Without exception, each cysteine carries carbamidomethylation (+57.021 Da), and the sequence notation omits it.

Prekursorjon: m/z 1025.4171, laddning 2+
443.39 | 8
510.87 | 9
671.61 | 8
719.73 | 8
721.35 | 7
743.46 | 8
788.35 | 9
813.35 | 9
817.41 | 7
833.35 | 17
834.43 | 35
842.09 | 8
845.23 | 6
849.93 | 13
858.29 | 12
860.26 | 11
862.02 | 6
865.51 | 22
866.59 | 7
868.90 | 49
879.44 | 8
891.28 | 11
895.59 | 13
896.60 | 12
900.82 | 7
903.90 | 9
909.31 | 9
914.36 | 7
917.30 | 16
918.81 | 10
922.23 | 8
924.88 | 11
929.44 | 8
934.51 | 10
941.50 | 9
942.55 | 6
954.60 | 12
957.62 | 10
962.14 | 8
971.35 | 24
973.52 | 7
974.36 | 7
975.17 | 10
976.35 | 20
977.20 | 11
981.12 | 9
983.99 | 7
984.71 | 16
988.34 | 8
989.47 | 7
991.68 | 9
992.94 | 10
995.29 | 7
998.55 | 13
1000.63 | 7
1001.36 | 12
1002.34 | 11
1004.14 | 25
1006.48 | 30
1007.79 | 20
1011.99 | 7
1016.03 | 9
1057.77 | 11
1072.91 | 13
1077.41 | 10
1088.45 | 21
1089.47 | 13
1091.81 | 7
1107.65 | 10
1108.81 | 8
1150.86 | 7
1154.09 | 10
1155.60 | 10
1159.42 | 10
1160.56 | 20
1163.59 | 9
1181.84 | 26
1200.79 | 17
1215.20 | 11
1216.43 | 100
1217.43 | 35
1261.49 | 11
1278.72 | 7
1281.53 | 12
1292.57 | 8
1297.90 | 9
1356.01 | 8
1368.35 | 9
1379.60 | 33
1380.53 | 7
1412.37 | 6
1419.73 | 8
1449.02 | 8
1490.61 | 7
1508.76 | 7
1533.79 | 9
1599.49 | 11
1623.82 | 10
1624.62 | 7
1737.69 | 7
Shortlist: {"VVDLDEYGADDDEYEM[+15.9949]R": "99%"}
Modified residues: oxidation on M16
Elemental formula: C85H124N20O37S
Monoisotopic mass: 2048.8157 Da
Error: +1.9 ppm
Explained intensity: 31%
Bond coverage: 11 of 16
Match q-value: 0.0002
Organism: Ceratopteris richardii
Observed mass: 2048.820 Da
Assignments: {"743.46": "y(5)", "817.41": "b(7)-17", "834.43": "b(7)", "858.29": "y(6)", "868.90": "y(14)(2+)", "891.28": "b(8)", "973.52": "y(7)", "1077.41": "b(10)", "1088.45": "y(8)", "1089.47": "y(8) isotope", "1159.42": "y(9)", "1216.43": "y(10)", "1217.43": "y(10) isotope", "1379.60": "y(11)", "1380.53": "y(11) isotope", "1490.61": "y(12)-18", "1508.76": "y(12)", "1599.49": "b(14)", "1623.82": "y(13)"}

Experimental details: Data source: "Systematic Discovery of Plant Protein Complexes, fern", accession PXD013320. The sample is from Ceratopteris richardii. Native protein complexes of fern (Ceratopteris richardii) frond extract were separated by size exclusion chromatography to profile co-fractionating proteins. Runs are consecutive fractions of a single separation, with no treatment comparison. Experimental condition: run type: fraction series; material: frond extract; extract: native extract, size exclusion chromatography. Enzyme used for proteolysis: trypsin. Mass spectrometer: Orbitrap Fusion. Fragment masses are of low resolution, good to about 0.5 m/z.